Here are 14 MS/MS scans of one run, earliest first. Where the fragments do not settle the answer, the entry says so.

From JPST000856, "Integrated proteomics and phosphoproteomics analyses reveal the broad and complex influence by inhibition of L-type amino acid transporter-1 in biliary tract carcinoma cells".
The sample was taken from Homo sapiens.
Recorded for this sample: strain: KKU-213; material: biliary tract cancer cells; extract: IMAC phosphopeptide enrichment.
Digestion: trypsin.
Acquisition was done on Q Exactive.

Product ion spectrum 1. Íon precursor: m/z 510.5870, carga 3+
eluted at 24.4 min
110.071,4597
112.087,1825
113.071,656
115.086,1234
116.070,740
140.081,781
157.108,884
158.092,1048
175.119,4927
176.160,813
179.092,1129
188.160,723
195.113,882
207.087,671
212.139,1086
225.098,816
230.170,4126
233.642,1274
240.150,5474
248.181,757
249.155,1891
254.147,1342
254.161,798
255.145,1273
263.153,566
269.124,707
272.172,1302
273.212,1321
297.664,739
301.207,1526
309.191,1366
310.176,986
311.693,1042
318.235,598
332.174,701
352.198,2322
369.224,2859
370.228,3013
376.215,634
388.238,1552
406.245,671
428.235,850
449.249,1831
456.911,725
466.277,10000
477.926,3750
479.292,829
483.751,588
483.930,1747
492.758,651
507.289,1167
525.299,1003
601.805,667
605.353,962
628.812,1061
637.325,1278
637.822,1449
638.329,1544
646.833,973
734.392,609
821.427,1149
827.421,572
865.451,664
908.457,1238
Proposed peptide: [TMT6plex]-ASHS[Phospho]SERPPPR (85%) / [TMT6plex]-AS[Phospho]HSSERPPPR (10%)
Same sequence; the site is what is uncertain.
Matched peaks, assuming the first:
- y4, 466.28
- y1, 175.12
- immonium H, 110.07
- whole tag, 230.17
- p-H3PO4+++, 477.93
- b2-H2O, 370.23
- y3, 369.22
- y3-NH3, 352.20
- y4-NH3, 449.25
- immonium R-NH3, 112.09
- b2, 388.24
- b1, 301.21
- b3-H2O++, 254.15
- a1, 273.21
- y2, 272.17
- y4++, 233.64
- y2-NH3, 255.15
- b3-H2O, 507.29
- y7-NH3, 821.43
- y1-NH3, 158.09
- y5++, 311.69
- b3, 525.30
- y5-NH3, 605.35
- y1-H2O, 157.11
- int(PP), 195.11
- int(SH), 225.10
- y2-H2O, 254.16
- b4-H3PO4++, 297.66
- int(SH-H2O), 207.09
- y6++, 376.22
- y6-NH3, 734.39
- b7-H3PO4++, 483.75
- b3++, 263.15

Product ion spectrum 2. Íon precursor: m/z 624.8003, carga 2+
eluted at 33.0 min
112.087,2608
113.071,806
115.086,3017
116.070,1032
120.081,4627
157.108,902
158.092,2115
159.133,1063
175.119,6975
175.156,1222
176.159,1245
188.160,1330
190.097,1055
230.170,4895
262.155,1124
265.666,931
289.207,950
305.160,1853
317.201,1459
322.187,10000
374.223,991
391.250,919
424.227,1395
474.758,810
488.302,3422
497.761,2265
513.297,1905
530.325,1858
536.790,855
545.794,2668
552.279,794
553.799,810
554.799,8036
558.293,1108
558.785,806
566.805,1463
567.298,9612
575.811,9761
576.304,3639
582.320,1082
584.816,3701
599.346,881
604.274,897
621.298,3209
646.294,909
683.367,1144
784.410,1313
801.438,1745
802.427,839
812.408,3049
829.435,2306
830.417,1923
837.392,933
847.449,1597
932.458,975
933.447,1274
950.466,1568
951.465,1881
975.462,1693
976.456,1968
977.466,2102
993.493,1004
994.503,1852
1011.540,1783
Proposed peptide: [TMT6plex]-SGRS[Phospho]TEFR (98%)
Matched peaks:
- y2, 322.19
- p-H3PO4++, 575.81
- y1, 175.12
- whole tag, 230.17
- immonium F, 120.08
- y5-H3PO4, 621.30
- immonium R-NH3, 112.09
- b6-H3PO4, 829.44
- y1-NH3, 158.09
- b3-NH3, 513.30
- b3, 530.33
- y2-NH3, 305.16
- b1, 317.20
- b2, 374.22
- a1, 289.21
- y1-H2O, 157.11
- b4-H3PO4, 599.35
- y4, 552.28

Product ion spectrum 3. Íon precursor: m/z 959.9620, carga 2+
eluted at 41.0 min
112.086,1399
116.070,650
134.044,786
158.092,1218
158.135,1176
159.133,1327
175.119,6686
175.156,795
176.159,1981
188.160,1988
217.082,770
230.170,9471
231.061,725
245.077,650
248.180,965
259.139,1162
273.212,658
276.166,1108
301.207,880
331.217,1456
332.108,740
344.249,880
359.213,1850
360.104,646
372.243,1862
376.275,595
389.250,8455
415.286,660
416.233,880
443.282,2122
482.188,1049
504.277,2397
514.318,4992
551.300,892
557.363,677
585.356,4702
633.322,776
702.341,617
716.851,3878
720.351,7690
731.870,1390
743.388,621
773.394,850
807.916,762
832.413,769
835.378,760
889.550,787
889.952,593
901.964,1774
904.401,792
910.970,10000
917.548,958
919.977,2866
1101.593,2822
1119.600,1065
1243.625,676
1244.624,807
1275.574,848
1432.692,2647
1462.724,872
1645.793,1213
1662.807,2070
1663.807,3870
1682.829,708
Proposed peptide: [TMT6plex]-EGGSK[TMT6plex]S[Phospho]DSEDITR (95%)
Matched peaks:
- p-H3PO4++, 910.97
- whole tag, 230.17
- y3, 389.25
- y6, 720.35
- y1, 175.12
- b10-H3PO4++, 716.85
- b7-H3PO4, 1101.59
- b10-H3PO4, 1432.69
- y4, 504.28
- b1, 359.21
- a1, 331.22
- immonium R-NH3, 112.09
- y12-H3PO4++, 731.87
- y1-NH3, 158.09
- y2-NH3, 259.14
- y2, 276.17
- b5, 917.55
- b7-H3PO4++, 551.30
- b2, 416.23
- y12-H3PO4, 1462.72
- b11-H3PO4++, 773.39
- y8-H3PO4, 904.40
- a5, 889.55
- y5, 633.32
- int(SE), 217.08
- y7, 835.38
- int(DSE), 332.11
- int(ED), 245.08
- y6-H2O, 702.34

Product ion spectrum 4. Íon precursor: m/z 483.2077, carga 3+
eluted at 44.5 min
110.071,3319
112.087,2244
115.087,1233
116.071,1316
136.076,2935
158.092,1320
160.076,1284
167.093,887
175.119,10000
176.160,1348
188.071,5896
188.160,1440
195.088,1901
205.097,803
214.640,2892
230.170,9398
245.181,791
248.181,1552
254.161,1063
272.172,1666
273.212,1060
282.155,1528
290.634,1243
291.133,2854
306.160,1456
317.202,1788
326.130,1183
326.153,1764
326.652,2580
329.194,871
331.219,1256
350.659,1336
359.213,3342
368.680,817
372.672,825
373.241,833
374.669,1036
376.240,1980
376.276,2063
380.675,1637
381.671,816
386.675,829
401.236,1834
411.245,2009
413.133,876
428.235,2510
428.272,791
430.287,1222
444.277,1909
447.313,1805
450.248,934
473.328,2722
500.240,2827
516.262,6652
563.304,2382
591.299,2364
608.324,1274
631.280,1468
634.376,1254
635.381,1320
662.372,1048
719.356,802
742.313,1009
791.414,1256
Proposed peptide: [TMT6plex]-ES[Phospho]YQMGHMR (99%)
Matched peaks:
- y1, 175.12
- whole tag, 230.17
- b1, 359.21
- immonium H, 110.07
- immonium Y, 136.08
- y4, 500.24
- b2-H3PO4, 428.24
- b3-H3PO4, 591.30
- immonium R-NH3, 112.09
- y5, 631.28
- y2, 306.16
- y1-NH3, 158.09
- a1, 331.22
- int(MGH), 326.13
- y6-NH3, 742.31
- b4-H3PO4, 719.36

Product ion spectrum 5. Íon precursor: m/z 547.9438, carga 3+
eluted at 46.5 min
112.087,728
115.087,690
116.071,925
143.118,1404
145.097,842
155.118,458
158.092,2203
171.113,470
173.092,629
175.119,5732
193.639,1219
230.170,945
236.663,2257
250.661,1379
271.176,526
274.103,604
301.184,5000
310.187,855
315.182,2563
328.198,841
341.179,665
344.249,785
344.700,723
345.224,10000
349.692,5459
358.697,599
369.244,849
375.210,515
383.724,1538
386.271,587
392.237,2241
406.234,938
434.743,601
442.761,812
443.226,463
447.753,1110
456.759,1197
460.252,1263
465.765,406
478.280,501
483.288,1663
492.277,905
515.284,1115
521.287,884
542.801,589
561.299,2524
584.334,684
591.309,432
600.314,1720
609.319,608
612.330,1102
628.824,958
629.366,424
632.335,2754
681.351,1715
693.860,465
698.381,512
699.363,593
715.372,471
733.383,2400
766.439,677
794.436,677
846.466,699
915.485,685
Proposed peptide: [TMT6plex]-RNES[Phospho]LTATDGLR (99%)
Matched peaks:
- y3, 345.22
- y1, 175.12
- b4-H3PO4++, 349.69
- y6, 632.34
- b3++, 315.18
- y5, 561.30
- y7, 733.38
- y1-NH3, 158.09
- b9-H3PO4++, 600.31
- b2-NH3, 483.29
- int(GL-CO), 143.12
- b2++, 250.66
- y4, 460.25
- b1++, 193.64
- b6-H3PO4++, 456.76
- p-H3PO4+++, 515.28
- b3-NH3, 612.33
- b10-H3PO4++, 628.82
- whole tag, 230.17
- b5-H3PO4++, 406.23
- b7-H3PO4++, 492.28
- int(TA-CO), 145.10
- y3-NH3, 328.20
- immonium R-NH3, 112.09
- y8, 846.47
- y9-H3PO4, 915.49
- int(TA), 173.09
- int(TDG), 274.10
- b8-H3PO4++, 542.80
- b1, 386.27
- y2-NH3, 271.18
- b4-H3PO4, 698.38
- y7-H2O, 715.37
- int(GL), 171.11
- y4-NH3, 443.23

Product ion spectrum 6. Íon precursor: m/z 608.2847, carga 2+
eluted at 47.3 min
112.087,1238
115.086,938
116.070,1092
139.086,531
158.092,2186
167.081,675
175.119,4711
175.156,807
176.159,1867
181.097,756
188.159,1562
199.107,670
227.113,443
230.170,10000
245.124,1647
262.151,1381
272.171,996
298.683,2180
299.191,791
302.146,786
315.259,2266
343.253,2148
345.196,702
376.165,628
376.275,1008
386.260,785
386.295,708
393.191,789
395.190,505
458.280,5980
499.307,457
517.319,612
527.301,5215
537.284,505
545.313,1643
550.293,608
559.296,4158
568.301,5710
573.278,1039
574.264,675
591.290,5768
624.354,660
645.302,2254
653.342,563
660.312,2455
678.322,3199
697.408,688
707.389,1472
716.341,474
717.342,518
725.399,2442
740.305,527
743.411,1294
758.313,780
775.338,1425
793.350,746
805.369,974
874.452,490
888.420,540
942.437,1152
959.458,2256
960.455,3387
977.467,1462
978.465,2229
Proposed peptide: [TMT6plex]-LDS[Phospho]PTMSR (99%)
Matched peaks:
- whole tag, 230.17
- b2, 458.28
- y5, 591.29
- b3-H3PO4, 527.30
- y1, 175.12
- p-H3PO4++, 559.30
- y6-H3PO4, 660.31
- b5-H3PO4, 725.40
- a1, 315.26
- y1-NH3, 158.09
- b1, 343.25
- y2-NH3, 245.12
- y7-H3PO4, 775.34
- y2, 262.15
- immonium R-NH3, 112.09
- y5-H2O, 573.28
- b5-H2O, 805.37
- y3, 393.19
- int(PT-H2O), 181.10
- y5-NH3, 574.26
- int(PT), 199.11
- b4-H3PO4, 624.35
- y3-NH3, 376.17

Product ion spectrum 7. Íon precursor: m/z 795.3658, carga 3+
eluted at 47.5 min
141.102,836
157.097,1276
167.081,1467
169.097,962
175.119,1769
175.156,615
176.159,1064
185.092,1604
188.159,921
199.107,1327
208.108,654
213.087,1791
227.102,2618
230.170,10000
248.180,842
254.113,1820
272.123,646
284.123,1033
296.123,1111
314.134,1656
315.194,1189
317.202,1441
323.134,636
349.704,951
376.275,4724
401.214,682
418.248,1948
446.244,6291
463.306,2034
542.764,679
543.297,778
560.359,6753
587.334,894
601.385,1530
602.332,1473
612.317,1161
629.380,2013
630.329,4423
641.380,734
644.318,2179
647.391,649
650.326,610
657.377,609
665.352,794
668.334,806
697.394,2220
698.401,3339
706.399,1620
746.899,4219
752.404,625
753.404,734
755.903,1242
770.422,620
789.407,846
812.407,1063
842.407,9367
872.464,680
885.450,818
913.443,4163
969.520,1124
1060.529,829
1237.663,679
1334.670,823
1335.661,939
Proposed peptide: [TMT6plex]-SEPSPDAPESPSSC[Carbamidomethyl]S[Phospho]PSK[TMT6plex] (70%) / [TMT6plex]-SEPSPDAPES[Phospho]PSSC[Carbamidomethyl]SPSK[TMT6plex] (15%) / [TMT6plex]-SEPSPDAPESPSS[Phospho]C[Carbamidomethyl]SPSK[TMT6plex] (10%) / [TMT6plex]-SEPSPDAPESPS[Phospho]SC[Carbamidomethyl]SPSK[TMT6plex] (5%)
Same sequence; the site is what is uncertain.
Matched peaks, assuming the first:
- whole tag, 230.17
- b6, 842.41
- y3, 560.36
- b2, 446.24
- y1, 376.28
- b4, 630.33
- b7, 913.44
- int(EP), 227.10
- y2, 463.31
- y4-H3PO4, 629.38
- a2, 418.25
- int(SPS-H2O), 254.11
- int(PD), 213.09
- int(EPS), 314.13
- int(PS), 185.09
- a4, 602.33
- int(PS-H2O), 167.08
- b1, 317.20
- int(EP-CO), 199.11
- int(PS-CO), 157.10
- y4-H3PO4++, 315.19
- b4-H2O, 612.32
- int(EPS-H2O), 296.12
- int(PDA), 284.12
- int(AP), 169.10
- y5-H3PO4, 789.41
- int(AP-CO), 141.10
- y8-H3PO4, 1060.53
- a7, 885.45
- b3, 543.30
- int(SPS), 272.12

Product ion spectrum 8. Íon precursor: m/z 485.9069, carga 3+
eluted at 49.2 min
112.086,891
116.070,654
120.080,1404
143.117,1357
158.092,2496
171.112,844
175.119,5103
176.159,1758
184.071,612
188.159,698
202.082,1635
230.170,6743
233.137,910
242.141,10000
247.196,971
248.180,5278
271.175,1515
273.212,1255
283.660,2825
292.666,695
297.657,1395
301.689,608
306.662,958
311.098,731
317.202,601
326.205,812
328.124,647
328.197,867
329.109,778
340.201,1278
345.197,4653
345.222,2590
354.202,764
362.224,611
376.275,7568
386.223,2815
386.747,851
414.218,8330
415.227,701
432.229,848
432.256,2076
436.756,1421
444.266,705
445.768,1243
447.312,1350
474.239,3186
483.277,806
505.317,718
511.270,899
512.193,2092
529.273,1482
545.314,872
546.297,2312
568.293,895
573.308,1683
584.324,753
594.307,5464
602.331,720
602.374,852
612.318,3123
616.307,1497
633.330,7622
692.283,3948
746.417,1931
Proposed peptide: [TMT6plex]-DS[Phospho]PTLSNSGIR (99%)
Matched peaks:
- b2-H3PO4, 414.22
- y6, 633.33
- whole tag, 230.17
- y1, 175.12
- b1, 345.20
- b4-H2O, 692.28
- b4-H3PO4, 612.32
- y3, 345.22
- y1-NH3, 158.09
- y5, 546.30
- b2, 512.19
- y4, 432.26
- y7, 746.42
- int(SN), 202.08
- y2-NH3, 271.18
- y6-NH3, 616.31
- y5-NH3, 529.27
- int(GI-CO), 143.12
- b3-H3PO4, 511.27
- immonium R-NH3, 112.09
- y3-NH3, 328.20
- int(GI), 171.11
- y4-NH3, 415.23
- int(SN-H2O), 184.07
- a1, 317.20

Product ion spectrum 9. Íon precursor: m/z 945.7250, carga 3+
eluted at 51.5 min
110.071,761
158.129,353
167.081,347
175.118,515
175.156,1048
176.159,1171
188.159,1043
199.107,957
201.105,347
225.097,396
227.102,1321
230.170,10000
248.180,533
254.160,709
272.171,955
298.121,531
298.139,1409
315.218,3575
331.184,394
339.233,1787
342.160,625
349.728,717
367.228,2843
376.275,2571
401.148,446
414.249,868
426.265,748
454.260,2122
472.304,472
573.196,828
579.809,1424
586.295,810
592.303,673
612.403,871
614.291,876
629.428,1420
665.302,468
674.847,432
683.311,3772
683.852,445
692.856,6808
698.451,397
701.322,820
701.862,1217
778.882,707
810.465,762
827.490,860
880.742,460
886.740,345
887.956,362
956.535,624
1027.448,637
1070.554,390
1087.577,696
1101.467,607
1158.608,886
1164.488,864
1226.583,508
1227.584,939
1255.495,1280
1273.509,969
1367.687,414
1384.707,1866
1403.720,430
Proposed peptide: [TMT6plex]-HSC[Carbamidomethyl]S[Phospho]PMGDGDPEAMEES[Phospho]PRK[TMT6plex] (98%)
Matched peaks:
- whole tag, 230.17
- y10-H3PO4++, 692.86
- b4-H3PO4, 683.31
- y3++, 315.22
- b1, 367.23
- y1, 376.28
- b2, 454.26
- y10-H3PO4, 1384.71
- a1, 339.23
- y8-H3PO4++, 579.81
- y3, 629.43
- int(PEA), 298.14
- int(PE), 227.10
- b10-H3PO4, 1255.50
- int(PE-CO), 199.11
- y8-H3PO4, 1158.61
- b3, 614.29
- y3-NH3, 612.40
- y5-H3PO4++, 414.25
- y5-H3PO4, 827.49
- int(PMGDGD), 573.20
- a3, 586.30
- immonium H, 110.07
- a2, 426.27
- y4-H3PO4++, 349.73
- int(PR), 254.16
- y12-H3PO4++, 778.88
- y7-H3PO4, 1087.58
- b4-H3PO4++, 342.16
- y6-H3PO4, 956.54
- int(PMGD), 401.15
- y4-H3PO4, 698.45

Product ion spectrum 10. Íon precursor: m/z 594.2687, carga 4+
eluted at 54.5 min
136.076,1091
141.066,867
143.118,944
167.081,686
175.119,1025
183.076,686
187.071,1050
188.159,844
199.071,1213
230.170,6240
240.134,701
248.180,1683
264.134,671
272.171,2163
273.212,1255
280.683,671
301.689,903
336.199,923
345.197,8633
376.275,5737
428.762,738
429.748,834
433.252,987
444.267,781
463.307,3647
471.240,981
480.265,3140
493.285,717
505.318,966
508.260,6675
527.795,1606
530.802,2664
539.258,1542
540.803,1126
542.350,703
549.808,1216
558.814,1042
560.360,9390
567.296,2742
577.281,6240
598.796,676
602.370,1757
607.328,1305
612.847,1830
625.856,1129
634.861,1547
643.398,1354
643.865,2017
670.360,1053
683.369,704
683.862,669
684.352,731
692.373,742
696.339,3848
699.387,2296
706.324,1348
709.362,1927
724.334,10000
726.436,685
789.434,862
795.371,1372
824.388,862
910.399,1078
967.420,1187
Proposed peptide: [TMT6plex]-DYSEADGLS[Phospho]ERTT[Phospho]PSK[TMT6plex] (60%) / [TMT6plex]-DYSEADGLSERT[Phospho]T[Phospho]PSK[TMT6plex] (35%) / [TMT6plex]-DYSEADGLS[Phospho]ERT[Phospho]TPSK[TMT6plex] (5%)
Same sequence; the site is what is uncertain.
Matched peaks, assuming the first:
- b4, 724.33
- y3, 560.36
- b1, 345.20
- b2, 508.26
- whole tag, 230.17
- b3-H2O, 577.28
- y1, 376.28
- a4, 696.34
- y2, 463.31
- a2, 480.27
- a3, 567.30
- y3-NH3++, 272.17
- b5, 795.37
- y4-H3PO4, 643.40
- b4-H2O, 706.32
- b7, 967.42
- immonium Y, 136.08
- b6, 910.40
- int(AD), 187.07
- y3-H2O, 542.35
- y8-H3PO4++, 598.80
- y3++, 280.68

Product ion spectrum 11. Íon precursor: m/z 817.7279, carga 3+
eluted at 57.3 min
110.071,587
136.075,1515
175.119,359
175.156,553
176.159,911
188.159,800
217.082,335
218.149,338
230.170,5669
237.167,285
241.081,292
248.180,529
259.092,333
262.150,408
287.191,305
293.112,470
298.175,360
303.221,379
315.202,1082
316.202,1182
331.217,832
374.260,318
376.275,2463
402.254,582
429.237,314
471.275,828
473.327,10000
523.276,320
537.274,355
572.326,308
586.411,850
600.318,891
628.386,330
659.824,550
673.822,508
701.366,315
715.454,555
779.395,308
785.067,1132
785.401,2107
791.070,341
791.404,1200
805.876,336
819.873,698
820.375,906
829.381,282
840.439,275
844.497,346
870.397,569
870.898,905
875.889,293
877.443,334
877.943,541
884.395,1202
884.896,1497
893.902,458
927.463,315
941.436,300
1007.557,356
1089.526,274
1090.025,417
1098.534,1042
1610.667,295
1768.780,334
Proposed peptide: [TMT6plex]-TAS[Phospho]ETRSEGSEYEEIPK[TMT6plex] (95%)
Matched peaks:
- y2, 473.33
- whole tag, 230.17
- y1, 376.28
- p-H3PO4+++ 13C, 785.40
- immonium Y, 136.08
- b14-H3PO4++ 13C, 884.90
- b14-H3PO4++, 884.40
- p-H3PO4+++, 785.07
- b13-H3PO4++ 13C, 820.38
- b4-H3PO4, 600.32
- y3, 586.41
- b1, 331.22
- b3-H3PO4, 471.28
- b13-H3PO4++, 819.87
- b2, 402.25
- y4, 715.45
- y13++ 13C, 877.94
- b11-H3PO4++, 673.82
- int(EY), 293.11
- a1, 303.22
- y6, 1007.56
- b8-H3PO4++, 537.27
- y5, 844.50
- int(SE), 217.08
- y13++, 877.44
- int(EE), 259.09
- a2, 374.26
- b5-H3PO4, 701.37
- b6-H3PO4++, 429.24
- int(EE-H2O), 241.08
- y2++, 237.17

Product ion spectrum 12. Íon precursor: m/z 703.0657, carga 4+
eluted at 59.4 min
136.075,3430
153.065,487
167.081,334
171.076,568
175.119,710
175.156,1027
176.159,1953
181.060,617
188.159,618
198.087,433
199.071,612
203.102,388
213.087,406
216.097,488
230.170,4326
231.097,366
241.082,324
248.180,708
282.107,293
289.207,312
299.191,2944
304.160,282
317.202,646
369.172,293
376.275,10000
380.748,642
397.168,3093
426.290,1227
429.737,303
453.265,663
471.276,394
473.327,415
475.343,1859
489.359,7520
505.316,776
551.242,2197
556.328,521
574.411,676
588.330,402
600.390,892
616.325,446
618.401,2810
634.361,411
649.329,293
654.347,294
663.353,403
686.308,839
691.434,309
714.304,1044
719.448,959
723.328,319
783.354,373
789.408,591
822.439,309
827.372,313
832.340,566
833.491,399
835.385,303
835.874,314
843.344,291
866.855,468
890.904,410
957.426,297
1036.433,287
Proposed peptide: [TMT6plex]-S[Phospho]PGYES[Phospho]ESSRYESQNTELK[TMT6plex] (45%) / [TMT6plex]-S[Phospho]PGYESES[Phospho]SRYESQNTELK[TMT6plex] (20%) / [TMT6plex]-S[Phospho]PGYESESS[Phospho]RYESQNTELK[TMT6plex] (20%) / [TMT6plex]-S[Phospho]PGYESESSRY[Phospho]ESQNTELK[TMT6plex] (10%)
Same sequence; the site is what is uncertain.
Matched peaks, assuming the first:
- y1, 376.28
- y2, 489.36
- whole tag, 230.17
- immonium Y, 136.08
- b1, 397.17
- y3, 618.40
- b3, 551.24
- b4, 714.30
- y4, 719.45
- y3-H2O, 600.39
- a4, 686.31
- b3-H3PO4, 453.27
- b12-H3PO4++, 832.34
- int(SQ), 216.10
- b4-H3PO4, 616.33
- int(SQ-H2O), 198.09
- int(TE-H2O), 213.09
- y5, 833.49
- int(TE-CO), 203.10
- int(TE), 231.10
- a1, 369.17
- b5, 843.34

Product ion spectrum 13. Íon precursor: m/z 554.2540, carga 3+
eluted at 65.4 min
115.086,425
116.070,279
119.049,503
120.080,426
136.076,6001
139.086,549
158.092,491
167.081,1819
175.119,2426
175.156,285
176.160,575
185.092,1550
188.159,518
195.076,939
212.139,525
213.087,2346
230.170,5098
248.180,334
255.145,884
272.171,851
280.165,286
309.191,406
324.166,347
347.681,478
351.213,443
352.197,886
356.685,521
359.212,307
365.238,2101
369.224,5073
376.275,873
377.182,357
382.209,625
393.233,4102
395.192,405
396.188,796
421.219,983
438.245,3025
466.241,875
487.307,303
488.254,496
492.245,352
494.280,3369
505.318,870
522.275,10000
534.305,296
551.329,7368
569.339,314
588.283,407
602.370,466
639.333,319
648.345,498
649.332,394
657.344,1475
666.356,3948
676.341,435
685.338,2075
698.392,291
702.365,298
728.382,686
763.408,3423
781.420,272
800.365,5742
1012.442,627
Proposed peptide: [TMT6plex]-YEYDPDIS[Phospho]PPR (99%)
Matched peaks:
- b2, 522.28
- y5-H3PO4, 551.33
- immonium Y, 136.08
- b4, 800.37
- whole tag, 230.17
- y3, 369.22
- b1, 393.23
- y6-H3PO4, 666.36
- y7-H3PO4, 763.41
- a2, 494.28
- y4-H3PO4, 438.25
- y1, 175.12
- int(DP), 213.09
- a1, 365.24
- b3, 685.34
- int(DP-CO), 185.09
- a3, 657.34
- y3-NH3, 352.20
- y2-NH3, 255.15
- y2, 272.17
- b6, 1012.44
- y7-H3PO4++, 382.21
- y1-NH3, 158.09
- y3-H2O, 351.21

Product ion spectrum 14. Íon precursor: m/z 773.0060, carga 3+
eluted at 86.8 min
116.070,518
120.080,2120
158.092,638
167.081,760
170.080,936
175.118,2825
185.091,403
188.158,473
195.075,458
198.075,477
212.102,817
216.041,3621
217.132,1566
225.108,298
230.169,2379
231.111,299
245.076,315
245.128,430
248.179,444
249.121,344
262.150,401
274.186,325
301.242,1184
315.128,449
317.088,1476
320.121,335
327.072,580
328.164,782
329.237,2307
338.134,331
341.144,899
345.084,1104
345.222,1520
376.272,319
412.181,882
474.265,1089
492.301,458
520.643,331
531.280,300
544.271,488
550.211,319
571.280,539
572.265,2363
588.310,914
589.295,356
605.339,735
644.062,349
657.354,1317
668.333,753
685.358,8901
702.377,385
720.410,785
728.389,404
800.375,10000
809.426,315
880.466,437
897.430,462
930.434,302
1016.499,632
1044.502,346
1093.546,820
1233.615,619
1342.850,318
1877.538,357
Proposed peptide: [TMT6plex]-VY[Phospho]IDPFTY[Phospho]EDPNEAVR (55%) / [TMT6plex]-VY[Phospho]IDPFT[Phospho]YEDPNEAVR (35%) / [TMT6plex]-VYIDPFT[Phospho]Y[Phospho]EDPNEAVR (5%)
Same sequence; the site is what is uncertain.
Matched peaks, assuming the first:
- b4, 800.38
- immonium Y(ph), 216.04
- y1, 175.12
- whole tag, 230.17
- b2, 572.27
- b1, 329.24
- immonium F, 120.08
- int(PF-CO), 217.13
- y3, 345.22
- int(TY[Phospho]-CO), 317.09
- a3, 657.35
- a1, 301.24
- int(TY[Phospho]), 345.08
- y4, 474.27
- y5, 588.31
- int(PNE), 341.14
- int(PNEA), 412.18
- int(PN), 212.10
- y6-NH3, 668.33
- y1-NH3, 158.09
- a6, 1016.50
- int(TY[Phospho]-H2O), 327.07
- y5-NH3, 571.28
- a2, 544.27
- b5, 897.43
- int(NEA), 315.13
- int(PF), 245.13
- b6, 1044.50
- int(FT), 249.12
- y2, 274.19
- int(ED), 245.08
- int(FT-H2O), 231.11